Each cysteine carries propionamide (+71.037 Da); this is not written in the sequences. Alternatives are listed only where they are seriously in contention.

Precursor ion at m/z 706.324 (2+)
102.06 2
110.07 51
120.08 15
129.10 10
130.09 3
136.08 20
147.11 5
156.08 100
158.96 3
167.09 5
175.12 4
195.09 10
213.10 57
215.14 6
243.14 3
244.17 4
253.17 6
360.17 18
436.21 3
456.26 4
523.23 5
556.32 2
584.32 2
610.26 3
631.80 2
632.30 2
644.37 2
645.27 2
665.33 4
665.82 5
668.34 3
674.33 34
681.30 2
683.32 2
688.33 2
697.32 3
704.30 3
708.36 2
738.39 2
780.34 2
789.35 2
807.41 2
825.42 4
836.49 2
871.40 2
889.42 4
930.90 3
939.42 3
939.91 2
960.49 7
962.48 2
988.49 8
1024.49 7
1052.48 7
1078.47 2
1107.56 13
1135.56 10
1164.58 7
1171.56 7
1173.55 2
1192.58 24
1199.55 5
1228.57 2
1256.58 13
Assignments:
y1 156.08
y2 213.10
y3 360.17
y4 523.23
y5 610.26
y6 681.30
b4 456.26
b5 584.32
b8 889.42
b9 1052.48
b10 1199.55
b11 1256.58
y2-H2O 195.09
y10-CH4SO 1078.47
b2-NH3 253.17
b8-CH4SO 825.42
b8-H2O 871.40
b8-H2O++ 436.21
b9-CH4SO 988.49
b10-CH4SO 1135.56
b11-CH4SO 1192.58
a5 556.32
a9 1024.49
a10 1171.56
parent-CH4SO++ 674.33
parent-H2O++ 697.32
immonium E 102.06
immonium H 110.07
immonium F 120.08
immonium Y 136.08
Match: LRGEQM(ox)ASYFGH
P(correct): 0.99
Mods: oxidation on M6
Monoisotopic mass: 1410.6350 Da
Matched intensity: 77%
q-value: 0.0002
Source protein: Integrin alpha-IIb (ITGA2B, P08514)
Protein positions: 311-322
Organism: Homo sapiens
Peptide ends: one end was not made by the enzyme

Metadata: Sample: Homo sapiens. Experimental condition: material: cerebral thrombus; clinical group: acute ischemic stroke with large vessel occlusion; treatment: mechanical thrombectomy; extract: gel portion 130-40 kDa, in-gel tryptic digest. Enzymatic digestion was performed using trypsin. Fragmentation: HCD; instrument: Q Exactive.